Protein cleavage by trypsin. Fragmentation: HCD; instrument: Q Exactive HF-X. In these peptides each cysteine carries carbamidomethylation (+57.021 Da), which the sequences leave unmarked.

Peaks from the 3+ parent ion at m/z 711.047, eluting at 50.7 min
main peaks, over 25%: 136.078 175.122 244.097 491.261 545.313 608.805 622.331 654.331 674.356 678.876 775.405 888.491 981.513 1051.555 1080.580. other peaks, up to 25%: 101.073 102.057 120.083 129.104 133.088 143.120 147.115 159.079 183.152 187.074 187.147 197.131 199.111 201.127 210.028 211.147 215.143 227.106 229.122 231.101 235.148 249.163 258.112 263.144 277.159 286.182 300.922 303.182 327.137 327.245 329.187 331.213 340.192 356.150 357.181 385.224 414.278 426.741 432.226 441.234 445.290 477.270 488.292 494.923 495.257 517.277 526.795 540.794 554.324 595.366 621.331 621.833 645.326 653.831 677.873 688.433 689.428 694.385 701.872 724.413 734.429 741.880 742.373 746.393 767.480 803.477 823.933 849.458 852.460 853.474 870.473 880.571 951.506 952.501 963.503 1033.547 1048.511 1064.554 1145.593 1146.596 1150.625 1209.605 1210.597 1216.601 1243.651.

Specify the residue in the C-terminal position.
The residue is arginine (R).

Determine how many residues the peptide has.
Length: 17 residues.

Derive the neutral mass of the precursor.
Computed: 2130.119 Da. Method: (m/z − 1.00728) × 3.

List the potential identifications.
1) IDRPIEQEVYLTELEQR - very strong

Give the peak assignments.
775.41: y6; 136.08: Imm-Y; 1051.56: y8; 981.51: b8; 1080.58: b9; 888.49: y7; 674.36: y5; 545.31: y4; 491.26: b8^2; 622.33: b10^2; 175.12: y1; 678.88: b11^2; 303.18: y2; 1243.65: b10; 183.15: internal-PI-CO; 432.23: y3; 540.79: b9^2; 724.41: b6; 249.16: internal-YL-CO; 211.15: internal-PI; 102.06: Imm-E; 852.46: b7; 426.74: b7^2; 215.14: internal-LT; 963.50: b8-H2O; 201.13: a2; 277.16: internal-YL; 595.37: b5; 197.13: internal-LT-H2O; 1150.63: y9; 101.07: Imm-Q; 229.12: b2; 1033.55: y8-H2O; 258.11: internal-EQ; 187.15: internal-LT-CO; 517.28: y8-H2O^2; 870.47: y7-H2O; 340.19: internal-PIE; 385.22: b3; 231.10: internal-TE; 357.18: internal-QEV; 263.14: internal-VY; 235.15: internal-VY-CO